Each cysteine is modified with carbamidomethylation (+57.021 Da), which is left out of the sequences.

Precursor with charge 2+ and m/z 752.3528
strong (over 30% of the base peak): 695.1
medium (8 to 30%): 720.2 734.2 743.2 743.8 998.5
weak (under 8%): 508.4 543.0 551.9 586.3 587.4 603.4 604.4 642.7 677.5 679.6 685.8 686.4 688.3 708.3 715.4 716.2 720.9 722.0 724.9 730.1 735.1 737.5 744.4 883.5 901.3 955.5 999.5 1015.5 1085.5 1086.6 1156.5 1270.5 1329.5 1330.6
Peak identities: 695.1 (y13 2+), 743.2 (precursor-H2O 2+), 998.5 (y9-NH3 or b10-NH3), 603.4 (y6), 508.4 (y9 2+), 685.8 (y13-H2O 2+), 1085.5 (y10-NH3), 587.4 (y11 2+), 1329.5 (b13), 551.9 (y10 2+), 604.4 (y6 M+1), 1330.6 (b13 M+1)
Sequences that fit:
#1 DSQASPWEGGASRR (0.99)
Modified residues: none
Formula: C61H94N22O23
Calculated mass: 1502.6862 Da
Intensity explained: 64%
Backbone bonds with an ion: 6 of 13
Neutral mass: 1502.691 Da
Order taken from the database: S2-Q3, P6-E8, G9-R13

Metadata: The fragmentation method was CID, and the measurements were made on Orbitrap Fusion ETD. The fragment scans are low resolution (about ±0.5 m/z). The peptides are synthetic standards.